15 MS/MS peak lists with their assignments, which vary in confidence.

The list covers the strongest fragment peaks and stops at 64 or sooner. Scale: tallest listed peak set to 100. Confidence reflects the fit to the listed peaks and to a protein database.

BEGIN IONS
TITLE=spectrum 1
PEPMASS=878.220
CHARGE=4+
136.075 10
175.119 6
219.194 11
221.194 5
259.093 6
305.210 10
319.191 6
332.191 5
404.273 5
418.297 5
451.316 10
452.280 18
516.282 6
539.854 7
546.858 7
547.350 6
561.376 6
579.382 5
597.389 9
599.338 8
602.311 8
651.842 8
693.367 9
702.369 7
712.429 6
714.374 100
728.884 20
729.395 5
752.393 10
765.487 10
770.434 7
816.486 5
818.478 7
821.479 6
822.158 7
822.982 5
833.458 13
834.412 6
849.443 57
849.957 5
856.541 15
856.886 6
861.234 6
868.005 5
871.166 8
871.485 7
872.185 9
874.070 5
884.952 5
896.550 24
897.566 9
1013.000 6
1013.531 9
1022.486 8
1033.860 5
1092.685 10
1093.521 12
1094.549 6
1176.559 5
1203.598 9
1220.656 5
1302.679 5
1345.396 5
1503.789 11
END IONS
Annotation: [(175.119, "y1 +R"), (834.412, "y7"), (1022.486, "y9 +ST"), (1093.521, "y10 +A"), (1503.789, "y14"), (752.393, "y14++"), (404.273, "b1 +[iTRAQ8plex]-V"), (833.458, "b5"), (1203.598, "b9"), (1302.679, "b10 +V"), (651.842, "y12-NH3++"), (305.210, "tag ion")]
Candidate: [iTRAQ8plex]-VLSDNPTDGVTALAFLSPSLLASTSWDGTLR via the M+1 peak
Est. probability: 0.90
Calculated monoisotopic mass: 3507.8404 Da; Share of listed intensity explained: 16%; Bond coverage: 9 of 30; Observed mass: 3508.851 Da (M+1 peak)

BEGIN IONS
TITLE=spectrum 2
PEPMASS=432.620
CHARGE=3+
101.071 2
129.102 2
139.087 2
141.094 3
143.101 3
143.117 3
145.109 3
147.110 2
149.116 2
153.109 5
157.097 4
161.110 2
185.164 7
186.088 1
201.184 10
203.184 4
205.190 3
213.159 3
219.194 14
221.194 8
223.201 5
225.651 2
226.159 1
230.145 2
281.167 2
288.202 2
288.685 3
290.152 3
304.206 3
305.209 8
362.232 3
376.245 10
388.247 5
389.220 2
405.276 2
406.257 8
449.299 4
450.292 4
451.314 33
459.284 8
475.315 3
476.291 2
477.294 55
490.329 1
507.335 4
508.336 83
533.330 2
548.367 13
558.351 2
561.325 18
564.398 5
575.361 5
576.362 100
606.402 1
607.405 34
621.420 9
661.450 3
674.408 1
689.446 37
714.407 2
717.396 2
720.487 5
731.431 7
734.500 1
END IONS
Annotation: [(451.314, "y1 +K[iTRAQ8plex]"), (226.159, "y1++"), (508.336, "y2 +G"), (607.405, "y3 +V"), (304.206, "y3++"), (720.487, "y4 +I"), (406.257, "b1 +[iTRAQ8plex]-T"), (477.294, "b2 +A"), (576.362, "b3 +V"), (689.446, "b4 +I"), (490.329, "y2-H2O"), (459.284, "b2-H2O"), (558.351, "b3-H2O"), (449.299, "a2"), (548.367, "a3"), (661.450, "a4"), (129.102, "internal VG-CO"), (157.097, "internal VG"), (185.164, "internal VI-CO"), (213.159, "internal VI"), (305.209, "tag ion")]
Candidate: [iTRAQ8plex]-TAVIVGK[iTRAQ8plex]
Est. probability: 0.90
Calculated monoisotopic mass: 1294.8434 Da; Share of listed intensity explained: 70%; Bond coverage: 6 of 6; Observed mass: 1294.838 Da

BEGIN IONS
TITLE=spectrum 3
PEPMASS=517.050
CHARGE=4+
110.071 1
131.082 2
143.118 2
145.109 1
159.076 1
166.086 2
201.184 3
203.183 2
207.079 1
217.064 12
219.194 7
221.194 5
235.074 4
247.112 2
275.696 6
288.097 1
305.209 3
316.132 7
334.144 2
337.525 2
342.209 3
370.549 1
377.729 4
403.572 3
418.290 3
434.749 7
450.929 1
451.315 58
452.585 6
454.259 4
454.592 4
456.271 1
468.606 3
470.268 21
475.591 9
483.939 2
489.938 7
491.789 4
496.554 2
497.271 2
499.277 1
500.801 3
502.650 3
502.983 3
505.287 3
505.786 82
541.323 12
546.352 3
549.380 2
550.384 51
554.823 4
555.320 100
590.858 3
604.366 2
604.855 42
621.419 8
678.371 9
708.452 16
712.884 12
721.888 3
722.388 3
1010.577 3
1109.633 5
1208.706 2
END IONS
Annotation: [(451.315, "y1 +K[iTRAQ8plex]"), (550.384, "y2 +V"), (275.696, "y2++"), (621.419, "y3 +A"), (708.452, "y4 +S"), (546.352, "b2 +[iTRAQ8plex]-LQ"), (342.209, "b3++ +H"), (377.729, "b4++ +A"), (434.749, "b5++ +N"), (470.268, "b6++ +A"), (505.786, "b7++ +A"), (1109.633, "b8 +V"), (555.320, "b8++"), (1208.706, "b9 +V"), (604.855, "b9++"), (678.371, "b10++ +M[Oxidation]"), (721.888, "b11++ +S"), (497.271, "b7-NH3++"), (712.884, "b11-H2O++"), (131.082, "internal SA-CO"), (159.076, "internal SA"), (207.079, "internal M[Oxidation]S-CO"), (217.064, "internal M[Oxidation]S-H2O"), (235.074, "internal M[Oxidation]S"), (247.112, "internal VM[Oxidation]"), (316.132, "internal VM[Oxidation]S-H2O"), (334.144, "internal VM[Oxidation]S"), (110.071, "imm(H)"), (305.209, "tag ion"), (722.388, "b11++ isotope")]
Candidate: [iTRAQ8plex]-LQHANAAVVM[Oxidation]SAVK[iTRAQ8plex] via the M+2 peak
Est. probability: 0.99
Calculated monoisotopic mass: 2062.1819 Da; Share of listed intensity explained: 80%; Bond coverage: 12 of 13; Observed mass: 2064.171 Da (M+2 peak)

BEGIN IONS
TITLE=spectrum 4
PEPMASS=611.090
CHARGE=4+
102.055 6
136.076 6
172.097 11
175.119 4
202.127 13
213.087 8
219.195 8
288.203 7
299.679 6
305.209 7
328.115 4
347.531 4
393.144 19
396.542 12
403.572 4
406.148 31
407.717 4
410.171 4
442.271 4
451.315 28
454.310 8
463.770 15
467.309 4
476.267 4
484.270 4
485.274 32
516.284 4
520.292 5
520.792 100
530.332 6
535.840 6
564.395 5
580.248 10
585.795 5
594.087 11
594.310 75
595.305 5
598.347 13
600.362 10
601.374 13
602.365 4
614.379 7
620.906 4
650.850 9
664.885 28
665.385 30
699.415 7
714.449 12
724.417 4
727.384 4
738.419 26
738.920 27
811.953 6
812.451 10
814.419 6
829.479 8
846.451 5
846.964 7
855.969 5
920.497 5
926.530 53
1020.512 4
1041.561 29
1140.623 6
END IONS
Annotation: [(175.119, "y1 +R"), (288.203, "y2 +I"), (530.332, "y4 +LE"), (601.374, "y5 +A"), (714.449, "y6 +L"), (829.479, "y7 +D"), (926.530, "y8 +P"), (463.770, "y8++"), (1041.561, "y9 +D"), (1140.623, "y10 +V"), (442.271, "b1 +[iTRAQ8plex]-H"), (485.274, "b6++"), (520.792, "b7++ +A"), (594.310, "b8++ +M[Oxidation]"), (650.850, "b9++ +I"), (812.451, "y7-NH3"), (727.384, "y13-H2O++"), (476.267, "b6-H2O++"), (585.795, "b8-NH3++"), (213.087, "internal DP"), (328.115, "internal DPD"), (102.055, "imm(E)")]
Candidate: [iTRAQ8plex]-HLQATNAM[Oxidation]IVDPDLALEIR via the M+1 peak
Est. probability: 0.99
Calculated monoisotopic mass: 2439.3098 Da; Share of listed intensity explained: 50%; Bond coverage: 13 of 18; Observed mass: 2440.331 Da (M+1 peak)

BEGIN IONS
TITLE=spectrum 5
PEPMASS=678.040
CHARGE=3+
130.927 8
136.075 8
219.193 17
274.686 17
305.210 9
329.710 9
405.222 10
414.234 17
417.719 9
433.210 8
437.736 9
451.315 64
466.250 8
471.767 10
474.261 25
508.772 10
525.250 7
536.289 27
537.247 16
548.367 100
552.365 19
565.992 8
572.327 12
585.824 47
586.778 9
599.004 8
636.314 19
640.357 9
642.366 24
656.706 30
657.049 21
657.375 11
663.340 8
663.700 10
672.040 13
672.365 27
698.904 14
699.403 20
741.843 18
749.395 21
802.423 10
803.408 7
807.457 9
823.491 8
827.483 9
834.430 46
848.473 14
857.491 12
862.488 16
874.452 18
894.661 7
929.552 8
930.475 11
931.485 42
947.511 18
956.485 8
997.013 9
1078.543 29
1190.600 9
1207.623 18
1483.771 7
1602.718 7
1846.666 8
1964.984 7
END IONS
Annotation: [(451.315, "y1 +K[iTRAQ8plex]"), (548.367, "y2 +P"), (274.686, "y2++"), (823.491, "y4 +FQ"), (834.430, "b5"), (947.511, "b6 +L"), (1190.600, "b9-H2O"), (305.210, "tag ion")]
Candidate: [iTRAQ8plex]-M[Oxidation]DPGILSSSFQPK[iTRAQ8plex] via the M+1 peak
Est. probability: 0.55
Alternatives: [iTRAQ8plex]-MDP[Oxidation]GILSSSFQPK[iTRAQ8plex] via the M+1 peak - 0.25
Observed mass: 2031.098 Da (M+1 peak)

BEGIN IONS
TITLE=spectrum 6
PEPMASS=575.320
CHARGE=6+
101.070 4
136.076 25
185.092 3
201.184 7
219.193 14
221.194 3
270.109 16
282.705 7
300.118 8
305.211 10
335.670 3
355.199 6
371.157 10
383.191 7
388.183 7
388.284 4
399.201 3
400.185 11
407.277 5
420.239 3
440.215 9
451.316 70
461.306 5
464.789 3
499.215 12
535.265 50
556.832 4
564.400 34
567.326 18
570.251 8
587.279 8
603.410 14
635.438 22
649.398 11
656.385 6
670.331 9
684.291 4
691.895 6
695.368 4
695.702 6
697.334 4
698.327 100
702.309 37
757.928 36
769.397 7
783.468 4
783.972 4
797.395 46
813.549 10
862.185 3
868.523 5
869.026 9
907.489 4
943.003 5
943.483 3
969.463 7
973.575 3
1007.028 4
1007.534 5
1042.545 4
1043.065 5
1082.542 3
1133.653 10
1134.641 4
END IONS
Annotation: [(451.316, "y1 +K[iTRAQ8plex]"), (564.400, "y2 +L"), (282.705, "y2++"), (635.438, "y3 +A"), (1133.653, "y8"), (567.326, "y8++"), (783.468, "y9++ +K[iTRAQ8plex]"), (868.523, "y11++ +GL"), (649.398, "y13+++ +PL"), (420.239, "b1 +[iTRAQ8plex]-D"), (535.265, "b2 +D"), (698.327, "b3 +Y"), (797.395, "b4 +V"), (670.331, "a3"), (769.397, "a4"), (185.092, "internal PS"), (270.109, "internal PGD"), (300.118, "internal PSD"), (371.157, "internal PSDA"), (383.191, "internal PGDI"), (440.215, "internal PGDIG"), (499.215, "internal PSDAQ"), (570.251, "internal PSDAQA"), (587.279, "internal PGDIGF"), (603.410, "internal GLK[iTRAQ8plex]"), (813.549, "internal PLGLK[iTRAQ8plex]"), (101.070, "imm(Q)"), (136.076, "imm(Y)"), (305.211, "tag ion"), (783.972, "y9++ isotope"), (869.026, "y11++ isotope")]
Candidate: [iTRAQ8plex]-DDYVPGDIGFDPLGLK[iTRAQ8plex]PSDAQALK[iTRAQ8plex] via the M+3 peak
Est. probability: 0.90
Calculated monoisotopic mass: 3442.8752 Da; Share of listed intensity explained: 71%; Bond coverage: 11 of 23; Observed mass: 3445.876 Da (M+3 peak)

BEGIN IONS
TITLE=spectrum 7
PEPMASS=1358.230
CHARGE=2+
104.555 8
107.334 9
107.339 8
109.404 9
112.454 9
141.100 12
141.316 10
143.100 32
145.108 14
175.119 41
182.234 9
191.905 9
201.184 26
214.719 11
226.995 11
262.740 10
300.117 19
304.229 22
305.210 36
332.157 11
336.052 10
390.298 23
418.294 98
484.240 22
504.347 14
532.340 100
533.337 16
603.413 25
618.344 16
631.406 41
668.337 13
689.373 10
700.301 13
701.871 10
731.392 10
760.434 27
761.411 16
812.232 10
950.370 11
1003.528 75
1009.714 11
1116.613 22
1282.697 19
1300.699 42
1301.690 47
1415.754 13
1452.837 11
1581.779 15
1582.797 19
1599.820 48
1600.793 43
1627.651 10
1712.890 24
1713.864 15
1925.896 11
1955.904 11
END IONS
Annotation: [(175.119, "y1 +R"), (618.344, "y5"), (689.373, "y6 +A"), (1599.820, "y15"), (1712.890, "y16 +L"), (418.294, "b1 +[iTRAQ8plex]-I"), (532.340, "b2 +N"), (631.406, "b3 +V"), (1003.528, "b6 +EQD"), (1116.613, "b7 +L"), (1300.699, "b9 +PS"), (1415.754, "b10 +D"), (1581.779, "y15-H2O"), (1282.697, "b9-H2O"), (1582.797, "b12-NH3"), (390.298, "a1"), (504.347, "a2"), (603.413, "a3"), (300.117, "internal PSD"), (484.240, "internal PSDLA"), (305.210, "tag ion")]
Candidate: [iTRAQ8plex]-INVEQDLPSDLAVQEAAW[Oxidation]GLAR
Est. probability: 0.35
Observed mass: 2714.445 Da

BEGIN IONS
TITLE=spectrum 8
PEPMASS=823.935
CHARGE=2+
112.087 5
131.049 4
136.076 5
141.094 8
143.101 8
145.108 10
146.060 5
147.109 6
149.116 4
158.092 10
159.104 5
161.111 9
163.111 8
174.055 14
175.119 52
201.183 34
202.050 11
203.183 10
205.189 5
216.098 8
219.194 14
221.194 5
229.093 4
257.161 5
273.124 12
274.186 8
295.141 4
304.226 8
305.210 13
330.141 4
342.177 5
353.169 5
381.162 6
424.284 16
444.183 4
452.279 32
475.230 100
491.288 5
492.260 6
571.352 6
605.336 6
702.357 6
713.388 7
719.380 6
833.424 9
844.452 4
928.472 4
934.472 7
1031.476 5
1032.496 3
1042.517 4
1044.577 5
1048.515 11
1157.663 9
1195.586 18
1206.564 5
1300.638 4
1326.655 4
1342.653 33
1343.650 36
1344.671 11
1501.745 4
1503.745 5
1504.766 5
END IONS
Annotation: [(175.119, "y1 +R"), (274.186, "y2 +V"), (492.260, "y3 +W[Dioxidation]"), (605.336, "y4 +L"), (719.380, "y5 +N"), (833.424, "y6 +N"), (934.472, "y7 +T"), (1048.515, "y8 +N"), (1195.586, "y9 +F"), (452.279, "b1 +[iTRAQ8plex]-F"), (713.388, "b3 +FN"), (928.472, "b5 +TN"), (1042.517, "b6 +N"), (158.092, "y1-NH3"), (257.161, "y2-NH3"), (475.230, "y3-NH3"), (702.357, "y5-NH3"), (1031.476, "y8-NH3"), (424.284, "a1"), (571.352, "a2"), (216.098, "internal NT"), (229.093, "internal NN"), (330.141, "internal NTN"), (342.177, "internal NNL"), (444.183, "internal NTNN"), (112.087, "imm(R-NH3)"), (305.210, "tag ion")]
Candidate: [iTRAQ8plex]-FFNTNNLW[Dioxidation]VR
Est. probability: 0.90
Calculated monoisotopic mass: 1645.8519 Da; Share of listed intensity explained: 52%; Bond coverage: 9 of 9; Observed mass: 1645.855 Da

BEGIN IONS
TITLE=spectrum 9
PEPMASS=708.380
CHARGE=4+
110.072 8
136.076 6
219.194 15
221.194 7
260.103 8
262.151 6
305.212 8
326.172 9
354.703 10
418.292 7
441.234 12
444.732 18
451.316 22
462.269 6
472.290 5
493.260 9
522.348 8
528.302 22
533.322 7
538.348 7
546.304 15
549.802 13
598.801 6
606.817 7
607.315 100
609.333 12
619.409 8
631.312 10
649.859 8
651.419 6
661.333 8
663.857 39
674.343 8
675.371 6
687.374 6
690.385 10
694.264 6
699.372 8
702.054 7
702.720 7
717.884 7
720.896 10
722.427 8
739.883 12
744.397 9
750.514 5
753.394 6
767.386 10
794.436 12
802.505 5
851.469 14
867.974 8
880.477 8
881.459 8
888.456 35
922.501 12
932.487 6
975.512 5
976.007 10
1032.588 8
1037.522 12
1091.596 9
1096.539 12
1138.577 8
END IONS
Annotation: [(451.316, "y1 +K[iTRAQ8plex]"), (354.703, "y3++ +PC[Carbamidomethyl]"), (720.896, "y7++"), (794.436, "y8++ +F"), (867.974, "y9++ +F"), (932.487, "y10++ +E"), (976.007, "y11++ +S"), (533.322, "b2 +[iTRAQ8plex]-VQ[Deamidated]"), (767.386, "b4 +SM[Oxidation]"), (880.477, "b5 +L"), (1096.539, "b7 +SE"), (690.385, "y3-H2O"), (305.212, "tag ion")]
Candidate: [iTRAQ8plex]-VQ[Deamidated]SM[Oxidation]LSEFFNGK[iTRAQ8plex]EPC[Carbamidomethyl]K[iTRAQ8plex]
Est. probability: 0.98
Calculated monoisotopic mass: 2829.4809 Da; Share of listed intensity explained: 18%; Bond coverage: 9 of 15; Observed mass: 2829.491 Da

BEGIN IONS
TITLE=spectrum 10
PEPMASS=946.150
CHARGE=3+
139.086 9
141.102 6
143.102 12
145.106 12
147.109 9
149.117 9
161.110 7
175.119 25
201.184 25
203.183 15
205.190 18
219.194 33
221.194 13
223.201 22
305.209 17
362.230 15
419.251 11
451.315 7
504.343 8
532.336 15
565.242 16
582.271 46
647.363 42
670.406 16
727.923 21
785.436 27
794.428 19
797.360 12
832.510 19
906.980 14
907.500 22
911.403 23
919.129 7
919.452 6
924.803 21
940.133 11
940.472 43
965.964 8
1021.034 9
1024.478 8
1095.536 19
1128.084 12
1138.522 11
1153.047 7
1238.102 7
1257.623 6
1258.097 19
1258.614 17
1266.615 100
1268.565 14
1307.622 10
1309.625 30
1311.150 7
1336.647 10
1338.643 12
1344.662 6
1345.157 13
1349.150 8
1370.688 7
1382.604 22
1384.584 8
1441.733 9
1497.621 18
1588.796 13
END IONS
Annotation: [(175.119, "y1 +R"), (582.271, "y4 +PFM[Dioxidation]"), (797.360, "y6 +SQ"), (911.403, "y7 +N"), (1024.478, "y8 +I"), (1138.522, "y9 +N"), (1382.604, "y11 +DE"), (1497.621, "y12 +D"), (1095.536, "y15++ +FLK[iTRAQ8plex]"), (1153.047, "y16++ +D"), (1238.102, "y18++ +GL"), (362.230, "b1 +[iTRAQ8plex]-G"), (419.251, "b2 +G"), (532.336, "b3 +L"), (647.363, "b4 +D"), (794.428, "b5 +F"), (907.500, "b6 +L"), (670.406, "b7++ +K[iTRAQ8plex]"), (727.923, "b8++ +D"), (785.436, "b9++ +D"), (906.980, "b11++ +EN"), (1128.084, "b15++"), (565.242, "y4-NH3"), (504.343, "a3"), (940.133, "parent-H2O+++"), (940.472, "parent-NH3+++"), (305.209, "tag ion")]
Candidate: [iTRAQ8plex]-GGLDFLK[iTRAQ8plex]DDENINSQPFM[Dioxidation]R
Est. probability: 0.90
Calculated monoisotopic mass: 2835.4323 Da; Share of listed intensity explained: 48%; Bond coverage: 15 of 18; Observed mass: 2835.428 Da

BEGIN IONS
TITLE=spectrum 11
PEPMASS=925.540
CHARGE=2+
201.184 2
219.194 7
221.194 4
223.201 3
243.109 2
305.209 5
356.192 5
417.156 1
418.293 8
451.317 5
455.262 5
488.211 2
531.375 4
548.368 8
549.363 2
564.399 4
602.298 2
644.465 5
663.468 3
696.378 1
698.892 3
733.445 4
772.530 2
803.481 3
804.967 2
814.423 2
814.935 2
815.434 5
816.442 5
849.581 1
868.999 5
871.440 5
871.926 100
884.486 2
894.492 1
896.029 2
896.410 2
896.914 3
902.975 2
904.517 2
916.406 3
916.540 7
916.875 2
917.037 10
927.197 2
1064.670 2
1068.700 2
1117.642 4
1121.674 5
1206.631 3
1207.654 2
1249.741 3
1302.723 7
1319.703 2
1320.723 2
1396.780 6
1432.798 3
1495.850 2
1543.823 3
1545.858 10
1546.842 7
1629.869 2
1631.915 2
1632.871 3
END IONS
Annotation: [(451.317, "y1 +K[iTRAQ8plex]"), (548.368, "y2 +P"), (733.445, "y4 +AN"), (1206.631, "y8"), (1319.703, "y9 +I"), (1432.798, "y10 +L"), (418.293, "b1 +[iTRAQ8plex]-L"), (531.375, "b2 +L"), (644.465, "b3 +I"), (772.530, "b4 +Q"), (1117.642, "b7 +TQ[Deamidated]D"), (1302.723, "b9 +AN"), (916.540, "parent-H2O++"), (917.037, "parent-NH3++")]
Candidate: [iTRAQ8plex]-LLIQTQ[Deamidated]DANPK[iTRAQ8plex]
Est. probability: 0.85
Alternatives: [iTRAQ8plex]-LLIQ[Deamidated]TQDANPK[iTRAQ8plex] - 0.10
Calculated monoisotopic mass: 1849.0770 Da; Share of listed intensity explained: 22%; Bond coverage: 7 of 10; Observed mass: 1849.065 Da

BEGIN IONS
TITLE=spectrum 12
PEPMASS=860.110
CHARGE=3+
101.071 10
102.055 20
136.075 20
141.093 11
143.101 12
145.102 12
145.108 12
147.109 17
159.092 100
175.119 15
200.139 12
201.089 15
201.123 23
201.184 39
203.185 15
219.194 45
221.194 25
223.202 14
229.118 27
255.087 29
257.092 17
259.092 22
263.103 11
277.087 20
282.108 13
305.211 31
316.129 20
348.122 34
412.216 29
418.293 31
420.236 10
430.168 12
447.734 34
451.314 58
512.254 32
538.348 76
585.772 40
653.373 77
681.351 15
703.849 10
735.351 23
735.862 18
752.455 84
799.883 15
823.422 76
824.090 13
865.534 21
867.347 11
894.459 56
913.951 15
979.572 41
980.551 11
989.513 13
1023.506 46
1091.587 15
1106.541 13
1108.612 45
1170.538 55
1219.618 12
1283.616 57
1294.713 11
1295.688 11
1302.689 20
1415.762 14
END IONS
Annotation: [(451.314, "y1 +K[iTRAQ8plex]"), (538.348, "y2 +S"), (653.373, "y3 +D"), (752.455, "y4 +V"), (865.534, "y5 +I"), (979.572, "y6 +N"), (1108.612, "y7 +E"), (1294.713, "y8 +W"), (420.236, "b1 +[iTRAQ8plex]-D"), (681.351, "b3 +NF"), (823.422, "b5 +AA"), (894.459, "b6 +A"), (1023.506, "b7 +E"), (1170.538, "b8 +M[Oxidation]"), (1283.616, "b9 +L"), (1091.587, "y7-NH3"), (735.351, "b4-NH3"), (1106.541, "b8-CH4SO"), (1219.618, "b9-CH4SO"), (277.087, "internal EM[Oxidation]"), (316.129, "internal WE"), (348.122, "internal AEM[Oxidation]"), (430.168, "internal WEN"), (102.055, "imm(E)"), (159.092, "imm(W)"), (305.211, "tag ion")]
Candidate: [iTRAQ8plex]-DNFAAAEM[Oxidation]LWENIVDSK[iTRAQ8plex] via the M+1 peak
Est. probability: 0.99
Calculated monoisotopic mass: 2576.3042 Da; Share of listed intensity explained: 58%; Bond coverage: 14 of 16; Observed mass: 2577.308 Da (M+1 peak)

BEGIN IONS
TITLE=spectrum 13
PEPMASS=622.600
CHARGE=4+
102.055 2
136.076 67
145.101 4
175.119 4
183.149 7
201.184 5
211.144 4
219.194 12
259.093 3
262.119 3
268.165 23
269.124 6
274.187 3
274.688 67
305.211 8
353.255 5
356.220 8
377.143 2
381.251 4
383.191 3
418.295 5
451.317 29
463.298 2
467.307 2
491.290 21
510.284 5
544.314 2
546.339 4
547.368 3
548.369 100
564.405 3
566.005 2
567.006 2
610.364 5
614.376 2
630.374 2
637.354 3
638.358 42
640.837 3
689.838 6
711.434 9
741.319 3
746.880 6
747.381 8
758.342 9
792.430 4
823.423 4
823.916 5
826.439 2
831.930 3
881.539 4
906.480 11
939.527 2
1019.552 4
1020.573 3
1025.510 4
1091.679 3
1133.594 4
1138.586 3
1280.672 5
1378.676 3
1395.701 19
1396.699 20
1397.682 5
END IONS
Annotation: [(451.317, "y1 +K[iTRAQ8plex]"), (548.369, "y2 +P"), (274.688, "y2++"), (711.434, "y3 +Y"), (356.220, "y3++"), (881.539, "y5 +GL"), (1091.679, "y7 +PL"), (546.339, "y7++"), (491.290, "b1 +[iTRAQ8plex]-W"), (638.358, "b2 +F"), (792.430, "b4 +PG"), (906.480, "b5 +N"), (1019.552, "b6 +L"), (1133.594, "b7 +N"), (1280.672, "b8 +F"), (1395.701, "b9 +D"), (1378.676, "b9-NH3"), (463.298, "a1"), (610.364, "a2"), (183.149, "internal PL-CO"), (211.144, "internal PL"), (262.119, "internal NF"), (268.165, "internal PLG"), (269.124, "internal PGN"), (377.143, "internal NFD"), (381.251, "internal PLGL"), (383.191, "internal DPLG"), (544.314, "internal PLGLY"), (136.076, "imm(Y)"), (305.211, "tag ion"), (1396.699, "b9 isotope")]
Candidate: [iTRAQ8plex]-WFPGNLNFDPLGLYPK[iTRAQ8plex] via the M+1 peak
Est. probability: 0.99
Calculated monoisotopic mass: 2485.3619 Da; Share of listed intensity explained: 79%; Bond coverage: 12 of 15; Observed mass: 2486.371 Da (M+1 peak)

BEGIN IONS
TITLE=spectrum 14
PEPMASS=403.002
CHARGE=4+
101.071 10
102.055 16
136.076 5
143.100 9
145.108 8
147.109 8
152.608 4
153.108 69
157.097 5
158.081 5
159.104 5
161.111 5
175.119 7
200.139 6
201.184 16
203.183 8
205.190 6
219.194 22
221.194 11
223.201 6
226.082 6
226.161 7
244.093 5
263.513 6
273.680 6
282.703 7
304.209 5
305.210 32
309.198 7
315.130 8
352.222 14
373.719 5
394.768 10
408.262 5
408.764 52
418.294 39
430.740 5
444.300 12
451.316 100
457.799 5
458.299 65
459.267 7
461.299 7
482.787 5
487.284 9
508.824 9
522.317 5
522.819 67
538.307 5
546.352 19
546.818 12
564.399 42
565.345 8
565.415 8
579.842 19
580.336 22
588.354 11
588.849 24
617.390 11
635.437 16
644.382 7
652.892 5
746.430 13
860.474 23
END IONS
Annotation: [(451.316, "y1 +K[iTRAQ8plex]"), (226.161, "y1++"), (564.399, "y2 +L"), (282.703, "y2++"), (635.437, "y3 +A"), (418.294, "b1 +[iTRAQ8plex]-L"), (546.352, "b2 +Q"), (617.390, "b3 +A"), (746.430, "b4 +E"), (860.474, "b5 +N"), (522.819, "y7-H2O++"), (315.130, "internal AEN"), (101.071, "imm(Q)"), (102.055, "imm(E)"), (305.210, "tag ion")]
Candidate: [iTRAQ8plex]-LQAENIALK[iTRAQ8plex] via the M+1 peak
Est. probability: 0.99
Calculated monoisotopic mass: 1606.9868 Da; Share of listed intensity explained: 42%; Bond coverage: 8 of 8; Observed mass: 1607.979 Da (M+1 peak)

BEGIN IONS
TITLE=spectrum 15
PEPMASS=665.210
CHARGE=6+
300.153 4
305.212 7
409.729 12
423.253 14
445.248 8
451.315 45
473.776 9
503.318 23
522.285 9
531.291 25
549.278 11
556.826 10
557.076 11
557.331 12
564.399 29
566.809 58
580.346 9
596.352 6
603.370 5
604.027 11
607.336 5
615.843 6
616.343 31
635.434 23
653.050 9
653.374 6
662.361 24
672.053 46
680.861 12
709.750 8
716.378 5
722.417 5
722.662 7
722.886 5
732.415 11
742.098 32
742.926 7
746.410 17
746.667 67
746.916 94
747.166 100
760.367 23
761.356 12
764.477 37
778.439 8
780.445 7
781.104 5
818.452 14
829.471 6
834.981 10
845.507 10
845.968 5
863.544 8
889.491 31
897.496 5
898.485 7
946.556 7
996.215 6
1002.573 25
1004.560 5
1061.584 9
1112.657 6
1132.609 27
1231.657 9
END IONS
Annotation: [(503.318, "y6++"), (596.352, "y8++ +AD"), (580.346, "y10+++ +DK[iTRAQ8plex]"), (604.027, "y11+++ +A"), (653.050, "y12+++ +F"), (672.053, "y13+++ +G"), (709.750, "y14+++ +L"), (1112.657, "y15++ +P"), (742.098, "y15+++"), (780.445, "y16+++ +D"), (829.471, "y17+++ +F"), (897.496, "y19+++ +GF"), (549.278, "b2 +[iTRAQ8plex]-ED"), (662.361, "b3 +L"), (818.452, "b5 +VG"), (889.491, "b6 +A"), (1002.573, "b7 +I"), (305.212, "tag ion")]
Candidate: [iTRAQ8plex]-EDLVGAIPPVGFFDPLGFADK[iTRAQ8plex]ADSPTLK[iTRAQ8plex]R via the M+1 peak
Est. probability: 0.99
Calculated monoisotopic mass: 3984.2129 Da; Share of listed intensity explained: 25%; Bond coverage: 16 of 28; Observed mass: 3985.216 Da (M+1 peak)

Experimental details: The analysed material came from Phaeodactylum tricornutum. The peptides come from proteins digested with trypsin. Mass spectrometer: LTQ Orbitrap Velos.